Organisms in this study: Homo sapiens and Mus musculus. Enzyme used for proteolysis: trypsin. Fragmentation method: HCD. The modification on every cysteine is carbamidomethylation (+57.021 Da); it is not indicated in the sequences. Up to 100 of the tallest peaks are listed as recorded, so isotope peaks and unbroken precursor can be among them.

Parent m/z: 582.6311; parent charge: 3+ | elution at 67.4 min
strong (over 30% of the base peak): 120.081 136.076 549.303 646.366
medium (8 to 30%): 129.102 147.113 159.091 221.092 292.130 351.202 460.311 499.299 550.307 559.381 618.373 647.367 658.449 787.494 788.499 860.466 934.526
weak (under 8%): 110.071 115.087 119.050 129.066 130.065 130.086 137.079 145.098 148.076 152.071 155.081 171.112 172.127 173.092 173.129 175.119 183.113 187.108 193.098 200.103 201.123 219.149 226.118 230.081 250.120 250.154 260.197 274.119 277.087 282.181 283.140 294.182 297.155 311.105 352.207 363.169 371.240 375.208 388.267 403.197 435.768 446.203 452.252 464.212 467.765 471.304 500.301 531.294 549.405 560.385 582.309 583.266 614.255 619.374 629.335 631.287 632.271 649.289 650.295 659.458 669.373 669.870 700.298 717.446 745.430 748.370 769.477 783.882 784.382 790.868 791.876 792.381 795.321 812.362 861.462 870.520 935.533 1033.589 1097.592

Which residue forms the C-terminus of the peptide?
Residue: lysine (K).

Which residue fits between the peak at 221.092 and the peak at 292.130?
Taking the difference yields 71.038, in agreement with alanine (A), residue mass 71.037.

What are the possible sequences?
YGAATANYM[Oxidation]EVVSLLK
Confidence in the match: confident, 99%
Could also be: none close

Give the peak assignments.
136.076: immonium Y
549.303: y9^2
787.494: y7
147.113: y1
559.381: y5
221.092: b2
129.102: y1-H2O
934.526: y8
292.130: b3
460.311: y4
658.449: y6
788.499: y7 iso1
260.197: y2
649.289: b7
130.086: y1-NH3
201.123: internal SL
632.271: b7-NH3
193.098: a2
812.362: b8
137.079: immonium Y iso1
129.066: internal GA
769.477: y7-H2O
446.203: b5-H2O
467.765: y8^2
1033.589: y9-CH4SO
173.092: internal AT
935.533: y8 iso1
631.287: b7-H2O
187.108: internal VS
173.129: internal SL-CO
200.103: internal GAA
795.321: b8-NH3
363.169: b4
155.081: internal AT-H2O
560.385: y5 iso1
659.458: y6 iso1
1097.592: y9
274.119: b3-H2O
464.212: b5
435.768: y8-CH4SO^2
183.113: internal SL-H2O
650.295: b7 iso1
311.105: internal YM[Oxidation]
145.098: internal AT-CO
277.087: internal M[Oxidation]E

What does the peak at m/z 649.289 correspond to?
The m/z 649.289 peak is b7, meaning the first 7 residues (YGAATAN), charge 1+.